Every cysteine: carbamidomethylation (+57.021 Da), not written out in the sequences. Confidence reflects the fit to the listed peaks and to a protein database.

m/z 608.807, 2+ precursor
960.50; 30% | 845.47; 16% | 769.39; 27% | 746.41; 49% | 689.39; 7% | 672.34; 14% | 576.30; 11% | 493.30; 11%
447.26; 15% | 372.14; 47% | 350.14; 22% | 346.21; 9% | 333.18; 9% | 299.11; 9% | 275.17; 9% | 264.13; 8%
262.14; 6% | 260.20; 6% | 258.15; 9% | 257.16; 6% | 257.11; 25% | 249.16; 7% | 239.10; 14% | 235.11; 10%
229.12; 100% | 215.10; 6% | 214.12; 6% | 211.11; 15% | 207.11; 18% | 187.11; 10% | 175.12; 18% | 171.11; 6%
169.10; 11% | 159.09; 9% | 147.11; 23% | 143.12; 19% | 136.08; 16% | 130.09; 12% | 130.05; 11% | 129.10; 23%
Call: [Acetyl]-DVDVGLETAQK
Probability: 0.85
Not ruled out: none of these - 0.15
Mods: acetylation on the N-terminus
Monoisotopic mass: 1215.5983 Da
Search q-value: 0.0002
Residues whose order the peaks leave open: D1-V2
Explained peaks: 147.11 y1, 275.17 y2, 346.21 y3, 447.26 y4, 576.30 y5, 689.39 y6, 746.41 y7, 845.47 y8, 960.50 y9, 257.11 b2, 372.14 b3, 129.10 y1-H2O, 130.09 y1-NH3, 257.16 y2-H2O, 258.15 y2-NH3, 239.10 b2-H2O, 130.05 a1, 229.12 a2, 143.12 GL-CO internal, 171.11 GL internal, 187.11 VD-CO internal, 215.10 VD internal

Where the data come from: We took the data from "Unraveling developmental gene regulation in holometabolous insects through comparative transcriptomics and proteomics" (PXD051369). The sample under study is from Bombyx mori. The sample: material: whole animal; time: pupa, day 3 post-pupation; stage: pupa. The proteins were cleaved with trypsin. The spectra come from Orbitrap Exploris 480, and fragmentation was by HCD.